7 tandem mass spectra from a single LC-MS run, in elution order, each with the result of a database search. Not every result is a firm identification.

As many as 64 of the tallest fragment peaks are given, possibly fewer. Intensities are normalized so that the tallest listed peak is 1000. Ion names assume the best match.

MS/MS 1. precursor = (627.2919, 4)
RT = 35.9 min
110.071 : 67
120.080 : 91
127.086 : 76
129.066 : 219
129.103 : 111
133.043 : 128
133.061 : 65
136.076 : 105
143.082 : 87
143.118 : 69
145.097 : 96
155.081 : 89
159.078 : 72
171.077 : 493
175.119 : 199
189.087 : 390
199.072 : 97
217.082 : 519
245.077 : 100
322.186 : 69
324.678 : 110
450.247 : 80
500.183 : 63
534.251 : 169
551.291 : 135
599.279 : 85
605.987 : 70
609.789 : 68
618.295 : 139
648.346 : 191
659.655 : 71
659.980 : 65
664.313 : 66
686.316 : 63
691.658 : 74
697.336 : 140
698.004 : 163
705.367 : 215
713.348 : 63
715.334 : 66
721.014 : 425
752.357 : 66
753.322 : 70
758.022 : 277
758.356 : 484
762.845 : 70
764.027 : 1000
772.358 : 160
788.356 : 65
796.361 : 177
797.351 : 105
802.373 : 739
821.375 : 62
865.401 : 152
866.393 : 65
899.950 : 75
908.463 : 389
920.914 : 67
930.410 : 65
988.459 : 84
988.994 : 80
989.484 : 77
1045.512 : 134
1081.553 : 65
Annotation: y1 at 175.119 | y2 at 322.186 | y3 at 450.247 | y4 at 551.291 | y5 at 648.346 | y5²⁺ at 324.678 | y6 at 705.367 | y7 at 865.401 | y15²⁺ at 908.463 | y15³⁺ at 605.987 | y17²⁺ at 1045.512 | y17³⁺ at 697.336 | y18³⁺ at 721.014 | y19³⁺ at 764.027 | y20³⁺ at 802.373 | b2 at 217.082 | b14²⁺ at 821.375 | b18³⁺ at 686.316 | y15-NH3²⁺ at 899.950 | b2-H2O at 199.072 | b13-H2O²⁺ at 762.845 | b16-H2O²⁺ at 920.914 | a2 at 189.087 | int. GP-CO at 127.086 | int. GP at 155.081 | int. DE at 245.077 | Imm-F at 120.080 | Imm-C(cam) at 133.043
Top hit: TDEANC(+57.02)PTK(+14.02)RPEEVC(+57.02)GPTQFR 0.25 or TDEANC(+57.02)PTKRPE(+14.02)EVC(+57.02)GPTQFR 0.25 or TDEANC(+57.02)PTKRPEE(+14.02)VC(+57.02)GPTQFR 0.25 or TDEANC(+57.02)PTKR(+14.02)PEEVC(+57.02)GPTQFR 0.05

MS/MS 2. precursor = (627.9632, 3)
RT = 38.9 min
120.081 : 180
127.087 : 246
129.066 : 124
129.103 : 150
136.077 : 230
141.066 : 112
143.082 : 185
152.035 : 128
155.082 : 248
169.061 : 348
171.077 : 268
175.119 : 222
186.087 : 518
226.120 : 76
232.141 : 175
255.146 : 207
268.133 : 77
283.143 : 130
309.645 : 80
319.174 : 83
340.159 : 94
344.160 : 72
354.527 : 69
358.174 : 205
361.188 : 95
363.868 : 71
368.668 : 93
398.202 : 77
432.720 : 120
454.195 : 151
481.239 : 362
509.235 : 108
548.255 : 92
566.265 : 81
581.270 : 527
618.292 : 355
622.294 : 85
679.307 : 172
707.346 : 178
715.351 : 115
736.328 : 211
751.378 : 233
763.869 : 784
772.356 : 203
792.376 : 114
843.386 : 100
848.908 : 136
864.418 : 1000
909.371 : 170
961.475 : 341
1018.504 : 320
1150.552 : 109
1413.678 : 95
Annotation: y1 at 175.119 | y2 at 232.141 | y3 at 361.188 | y5 at 581.270 | y7 at 751.378 | y8 at 864.418 | y8²⁺ at 432.720 | y9 at 961.475 | y9²⁺ at 481.239 | y10 at 1018.504 | y14 at 1413.678 | y14²⁺ at 707.346 | y15²⁺ at 763.869 | y16²⁺ at 792.376 | y17²⁺ at 848.908 | b2 at 186.087 | b8 at 736.328 | y3-NH3 at 344.160 | b2-NH3 at 169.061 | p-NH3³⁺ at 622.294 | int. GP-CO at 127.087 | int. P(+15.99)G-CO at 143.082 | int. GP at 155.082 | int. P(+15.99)G at 171.077 | int. PQ at 226.120 | int. P(+15.99)GP at 268.133 | int. GPQ at 283.143 | int. P(+15.99)GP(+15.99)P(+15.99)G at 454.195 | int. P(+15.99)P(+15.99)GPQ at 509.235 | Imm-Y at 136.077
Top hit: GQP(+15.99)GP(+15.99)P(+15.99)GPQGPP(+15.99)GIGYEGR 0.60 or GQP(+15.99)GPP(+15.99)GP(+15.99)QGPP(+15.99)GIGYEGR 0.10 or GQP(+15.99)GP(+15.99)PGP(+15.99)QGPP(+15.99)GIGYEGR 0.05

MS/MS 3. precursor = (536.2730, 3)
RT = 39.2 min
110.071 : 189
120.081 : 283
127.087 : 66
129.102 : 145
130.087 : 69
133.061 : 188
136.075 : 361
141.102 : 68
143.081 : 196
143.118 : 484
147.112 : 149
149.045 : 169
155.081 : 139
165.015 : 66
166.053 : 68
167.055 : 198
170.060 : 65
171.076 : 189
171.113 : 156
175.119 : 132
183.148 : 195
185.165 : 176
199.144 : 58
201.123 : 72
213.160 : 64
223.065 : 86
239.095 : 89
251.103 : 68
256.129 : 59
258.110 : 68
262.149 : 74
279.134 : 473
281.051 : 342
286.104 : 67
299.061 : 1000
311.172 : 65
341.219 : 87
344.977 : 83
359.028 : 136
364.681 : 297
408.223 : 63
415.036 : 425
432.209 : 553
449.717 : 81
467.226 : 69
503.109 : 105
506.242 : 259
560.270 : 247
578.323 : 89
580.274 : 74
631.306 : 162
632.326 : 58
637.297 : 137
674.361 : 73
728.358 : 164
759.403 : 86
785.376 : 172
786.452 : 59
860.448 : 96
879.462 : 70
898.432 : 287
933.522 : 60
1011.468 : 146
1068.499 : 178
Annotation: y1 at 147.112 | y4 at 432.209 | y6 at 560.270 | y7 at 631.306 | y8 at 728.358 | y8²⁺ at 364.681 | y9 at 785.376 | y10 at 898.432 | y10²⁺ at 449.717 | y11 at 1011.468 | y11²⁺ at 506.242 | y12 at 1068.499 | b2 at 171.113 | b10 at 879.462 | y1-H2O at 129.102 | y1-NH3 at 130.087 | b4-H2O at 311.172 | b5-H2O at 408.223 | b7-H2O at 578.323 | a2 at 143.118 | int. TGP at 256.129 | int. P(+15.99)GD at 286.104 | int. P(+15.99)GPAGA at 467.226
Top hit: GLTGPIGP(+15.99)P(+15.99)GPAGAP(+15.99)GDK 0.75

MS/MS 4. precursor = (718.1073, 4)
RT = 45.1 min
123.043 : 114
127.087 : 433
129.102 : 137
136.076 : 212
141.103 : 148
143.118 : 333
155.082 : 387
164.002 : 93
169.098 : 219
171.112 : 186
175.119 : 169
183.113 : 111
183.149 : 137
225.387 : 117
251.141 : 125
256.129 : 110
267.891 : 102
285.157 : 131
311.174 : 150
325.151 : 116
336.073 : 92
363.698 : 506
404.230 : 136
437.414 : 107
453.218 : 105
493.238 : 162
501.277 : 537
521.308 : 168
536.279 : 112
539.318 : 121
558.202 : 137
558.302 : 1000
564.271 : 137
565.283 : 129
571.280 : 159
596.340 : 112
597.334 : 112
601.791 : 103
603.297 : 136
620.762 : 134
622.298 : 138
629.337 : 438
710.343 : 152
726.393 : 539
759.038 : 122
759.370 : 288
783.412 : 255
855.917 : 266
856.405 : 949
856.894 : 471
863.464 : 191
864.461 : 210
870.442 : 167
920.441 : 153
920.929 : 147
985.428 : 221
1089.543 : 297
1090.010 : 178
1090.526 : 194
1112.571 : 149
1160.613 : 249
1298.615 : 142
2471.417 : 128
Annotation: y1 at 175.119 | y4 at 404.230 | y5 at 501.277 | y5²⁺ at 251.141 | y6 at 558.302 | y7 at 629.337 | y8 at 726.393 | y8²⁺ at 363.698 | y9 at 783.412 | y10 at 870.442 | b2 at 171.112 | b6 at 539.318 | b7 at 596.340 | b10 at 863.464 | b4-H2O at 311.174 | b6-H2O at 521.308 | a2 at 143.118 | int. TGP at 256.129 | int. GPP(+15.99)G at 325.151 | int. PP(+15.99)GPAG at 493.238 | b10 iso1 at 864.461
Top hit: GLTGPIGPP(+15.99)GPAGAP(+15.99)GDKGESGPSGPAGPTGAR 0.30

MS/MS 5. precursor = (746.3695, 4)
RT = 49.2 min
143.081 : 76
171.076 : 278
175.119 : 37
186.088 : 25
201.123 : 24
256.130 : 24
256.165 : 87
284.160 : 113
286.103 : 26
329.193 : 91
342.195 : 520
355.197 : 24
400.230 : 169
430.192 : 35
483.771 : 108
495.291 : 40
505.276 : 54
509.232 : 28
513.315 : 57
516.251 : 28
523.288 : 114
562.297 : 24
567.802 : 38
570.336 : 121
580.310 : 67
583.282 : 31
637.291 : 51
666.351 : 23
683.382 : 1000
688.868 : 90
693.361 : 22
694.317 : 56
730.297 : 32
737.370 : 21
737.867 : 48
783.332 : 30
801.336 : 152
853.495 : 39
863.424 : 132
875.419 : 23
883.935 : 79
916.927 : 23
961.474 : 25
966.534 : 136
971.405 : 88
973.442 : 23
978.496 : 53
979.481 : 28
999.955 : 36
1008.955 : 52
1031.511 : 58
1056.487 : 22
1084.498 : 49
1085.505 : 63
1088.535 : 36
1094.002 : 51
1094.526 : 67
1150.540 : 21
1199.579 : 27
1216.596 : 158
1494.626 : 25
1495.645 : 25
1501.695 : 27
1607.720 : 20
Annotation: -
Top hit: none found

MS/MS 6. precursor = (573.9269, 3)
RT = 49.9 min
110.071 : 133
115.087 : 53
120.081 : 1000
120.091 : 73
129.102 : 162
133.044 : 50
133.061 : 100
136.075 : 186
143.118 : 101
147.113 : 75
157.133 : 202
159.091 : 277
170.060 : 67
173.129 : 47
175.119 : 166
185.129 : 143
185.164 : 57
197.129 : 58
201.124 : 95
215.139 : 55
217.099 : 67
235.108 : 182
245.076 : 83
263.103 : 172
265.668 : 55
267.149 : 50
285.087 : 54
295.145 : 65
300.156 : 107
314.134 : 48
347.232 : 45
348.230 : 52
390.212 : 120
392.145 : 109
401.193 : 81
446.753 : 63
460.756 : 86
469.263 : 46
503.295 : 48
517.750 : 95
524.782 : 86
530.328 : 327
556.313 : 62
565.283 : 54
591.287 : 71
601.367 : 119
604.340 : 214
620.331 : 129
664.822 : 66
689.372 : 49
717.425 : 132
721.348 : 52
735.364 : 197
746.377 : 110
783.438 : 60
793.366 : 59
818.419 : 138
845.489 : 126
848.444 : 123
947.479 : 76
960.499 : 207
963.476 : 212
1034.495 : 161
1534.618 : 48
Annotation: y1 at 147.113 | y5 at 530.328 | y5²⁺ at 265.668 | y6 at 601.367 | y8 at 818.419 | y10 at 1034.495 | y10²⁺ at 517.750 | y11²⁺ at 591.287 | y12²⁺ at 664.822 | b2 at 263.103 | b3 at 392.145 | y1-H2O at 129.102 | a2 at 235.108 | Imm-F at 120.081 | Imm-C(cam) at 133.044
Top hit: FDEFFSEGC(+57.02)APGSK(+14.02)K 0.85
Mass error: -1.2 ppm; Bonds covered: 8 of 14

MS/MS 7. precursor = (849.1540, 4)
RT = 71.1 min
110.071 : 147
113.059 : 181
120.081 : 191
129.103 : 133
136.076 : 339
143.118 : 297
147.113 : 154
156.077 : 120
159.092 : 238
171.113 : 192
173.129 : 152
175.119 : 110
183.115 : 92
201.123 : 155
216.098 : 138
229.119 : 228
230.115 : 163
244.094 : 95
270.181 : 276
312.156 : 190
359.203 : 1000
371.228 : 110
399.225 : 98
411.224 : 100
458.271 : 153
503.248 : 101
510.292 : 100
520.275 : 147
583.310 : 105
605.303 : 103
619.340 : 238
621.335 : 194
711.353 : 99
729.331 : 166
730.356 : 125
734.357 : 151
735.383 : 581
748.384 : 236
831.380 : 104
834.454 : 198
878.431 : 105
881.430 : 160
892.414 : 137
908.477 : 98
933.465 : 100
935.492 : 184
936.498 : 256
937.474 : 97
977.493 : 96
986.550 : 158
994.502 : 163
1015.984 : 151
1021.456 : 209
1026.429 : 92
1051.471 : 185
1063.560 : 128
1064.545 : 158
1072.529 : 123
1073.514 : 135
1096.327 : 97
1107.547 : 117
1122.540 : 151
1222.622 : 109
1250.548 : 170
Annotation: y1 at 147.113 | y5 at 520.275 | y6 at 619.340 | y7 at 748.384 | y9 at 933.465 | y11 at 1107.547 | y19²⁺ at 1015.984 | y20²⁺ at 1072.529 | b6 at 729.331 | b7 at 892.414 | b8 at 1021.456 | b10 at 1250.548 | y1-H2O at 129.103 | y2-NH3 at 201.123 | y5-NH3 at 503.248 | Imm-H at 110.071 | Imm-Y at 136.076
Top hit: KDIEN(+0.98)QYETQITQIEHEVSSSGQEVQSSAK 0.55 or KDIENQ(+0.98)YETQITQIEHEVSSSGQEVQSSAK 0.30

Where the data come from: Organism: Homo sapiens. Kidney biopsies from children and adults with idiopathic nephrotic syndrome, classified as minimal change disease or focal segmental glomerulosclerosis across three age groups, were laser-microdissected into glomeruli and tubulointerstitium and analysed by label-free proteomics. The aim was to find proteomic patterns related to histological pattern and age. The sample: material: laser-microdissected kidney biopsy tissue (FFPE); clinical group: idiopathic nephrotic syndrome. Peptides were generated by digestion with trypsin. Mass spectrometer: Orbitrap Exploris 480. Fragmentation method: HCD.